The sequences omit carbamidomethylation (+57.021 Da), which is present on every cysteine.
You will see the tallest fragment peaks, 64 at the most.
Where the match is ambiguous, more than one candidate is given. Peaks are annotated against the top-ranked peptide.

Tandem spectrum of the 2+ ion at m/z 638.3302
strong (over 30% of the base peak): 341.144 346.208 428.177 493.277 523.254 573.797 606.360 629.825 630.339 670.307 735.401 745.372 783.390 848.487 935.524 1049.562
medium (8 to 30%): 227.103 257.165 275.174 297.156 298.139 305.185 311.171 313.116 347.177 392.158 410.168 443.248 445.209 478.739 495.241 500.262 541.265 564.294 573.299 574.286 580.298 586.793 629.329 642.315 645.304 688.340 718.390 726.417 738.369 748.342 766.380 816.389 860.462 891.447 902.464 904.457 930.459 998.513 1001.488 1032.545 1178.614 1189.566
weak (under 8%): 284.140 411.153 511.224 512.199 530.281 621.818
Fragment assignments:
ion	m/z
b(2)	227.103
y(2)	275.174
b(3)	341.144
y(3)	346.208
b(4)-H2O	410.168
b(4)-NH3	411.153
b(4)	428.177
internal SIEL	443.248
y(4)	493.277
b(5)-H2O	523.254
b(5)	541.265
y(5)	606.360
parent-H2O²⁺	629.329
parent-NH3²⁺	629.825
b(6)	670.307
y(6)-NH3	718.390
y(6)	735.401
b(7)	783.390
y(7)	848.487
a(8)	902.464
b(8)	930.459
y(8)	935.524
b(9)	1001.488
y(9)-NH3	1032.545
y(9)	1049.562
y(10)	1178.614
Proposed sequence: PENSIELFAQK - confident, 99%
PTMs: none
Molecular formula: C57H90N14O19
Explained intensity: 60%
Observed mass: 1274.646 Da
Residues the ladder does not order: Q10-K11

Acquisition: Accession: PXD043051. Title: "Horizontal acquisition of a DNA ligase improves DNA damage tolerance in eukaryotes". The sample was sourced from Adineta vaga. Recorded for this sample: material: whole animal soluble protein extract. Digestion was done with trypsin. Instrument used: timsTOF Pro.